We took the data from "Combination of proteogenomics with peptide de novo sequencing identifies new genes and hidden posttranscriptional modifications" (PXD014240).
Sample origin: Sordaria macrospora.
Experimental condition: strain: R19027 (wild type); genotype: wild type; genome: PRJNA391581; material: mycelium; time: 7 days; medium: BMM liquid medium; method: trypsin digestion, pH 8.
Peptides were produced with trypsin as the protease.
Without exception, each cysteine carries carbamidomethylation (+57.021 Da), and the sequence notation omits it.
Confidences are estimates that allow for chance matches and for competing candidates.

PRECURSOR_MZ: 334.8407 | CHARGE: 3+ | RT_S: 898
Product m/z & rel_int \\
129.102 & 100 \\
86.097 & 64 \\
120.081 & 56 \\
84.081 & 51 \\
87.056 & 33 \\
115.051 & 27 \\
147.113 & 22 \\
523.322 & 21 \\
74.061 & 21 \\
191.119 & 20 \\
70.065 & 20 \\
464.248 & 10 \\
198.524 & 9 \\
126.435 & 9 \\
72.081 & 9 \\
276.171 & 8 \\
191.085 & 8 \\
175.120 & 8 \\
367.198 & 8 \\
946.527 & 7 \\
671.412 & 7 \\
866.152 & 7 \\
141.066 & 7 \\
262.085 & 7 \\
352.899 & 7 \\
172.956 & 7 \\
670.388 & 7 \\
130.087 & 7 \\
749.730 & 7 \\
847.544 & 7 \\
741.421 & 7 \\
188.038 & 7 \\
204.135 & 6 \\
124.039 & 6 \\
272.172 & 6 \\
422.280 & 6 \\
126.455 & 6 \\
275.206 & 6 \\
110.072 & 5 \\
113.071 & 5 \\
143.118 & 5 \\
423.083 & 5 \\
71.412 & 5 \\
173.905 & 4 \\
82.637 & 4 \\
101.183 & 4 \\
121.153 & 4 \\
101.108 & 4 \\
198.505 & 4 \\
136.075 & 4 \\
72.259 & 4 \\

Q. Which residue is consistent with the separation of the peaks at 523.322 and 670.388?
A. The gap comes to 147.066. The residue that fits is phenylalanine (F), residue mass 147.068.

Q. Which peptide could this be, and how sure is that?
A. GGM[+15.9949]AFTFKK
Assignment confidence: high, 99%

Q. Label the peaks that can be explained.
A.
- y1++, 74.061
- immonium K-NH3, 84.081
- a2, 87.056
- immonium K, 101.108
- b2, 115.051
- immonium F, 120.081
- y1-H2O, 129.102
- y1-NH3, 130.087
- y1, 147.113
- b3, 262.085
- y2, 275.206
- y3, 422.280
- y8-H2O++, 464.248
- y4, 523.322
- y5, 670.388
- y6, 741.421